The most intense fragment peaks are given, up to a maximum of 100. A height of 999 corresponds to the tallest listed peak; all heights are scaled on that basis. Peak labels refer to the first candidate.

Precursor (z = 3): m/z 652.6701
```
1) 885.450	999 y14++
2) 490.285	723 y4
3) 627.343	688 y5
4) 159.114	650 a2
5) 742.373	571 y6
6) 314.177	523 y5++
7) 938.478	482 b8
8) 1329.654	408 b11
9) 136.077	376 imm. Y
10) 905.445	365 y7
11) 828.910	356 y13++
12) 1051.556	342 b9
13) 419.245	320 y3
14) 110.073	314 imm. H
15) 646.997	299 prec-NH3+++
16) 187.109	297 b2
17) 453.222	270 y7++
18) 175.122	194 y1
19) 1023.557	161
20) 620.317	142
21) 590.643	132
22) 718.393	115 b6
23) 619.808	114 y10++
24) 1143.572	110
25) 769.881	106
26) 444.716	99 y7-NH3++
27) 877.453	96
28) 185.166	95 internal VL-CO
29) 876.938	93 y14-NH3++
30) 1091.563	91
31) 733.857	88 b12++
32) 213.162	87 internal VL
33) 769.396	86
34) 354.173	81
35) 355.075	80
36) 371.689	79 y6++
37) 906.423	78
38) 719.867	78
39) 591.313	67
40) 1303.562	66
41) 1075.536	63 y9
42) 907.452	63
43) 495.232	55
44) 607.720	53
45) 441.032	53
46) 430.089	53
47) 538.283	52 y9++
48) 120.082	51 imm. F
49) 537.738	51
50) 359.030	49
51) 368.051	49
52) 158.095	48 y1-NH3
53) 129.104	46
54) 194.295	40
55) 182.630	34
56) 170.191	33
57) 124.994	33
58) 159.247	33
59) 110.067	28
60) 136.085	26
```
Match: SVLFRDYGLYDHAMLR
Estimated probability: 99%
Could also be: n/a
Modifications: none | Error: +8.2 ppm | Intensity explained: 82% | Bond coverage: 11 of 15 | Taxon: Homo sapiens | Measured neutral mass: 1954.988 Da

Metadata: Source organism: Homo sapiens. The proteins were cleaved with trypsin. Fragmentation mode: HCD.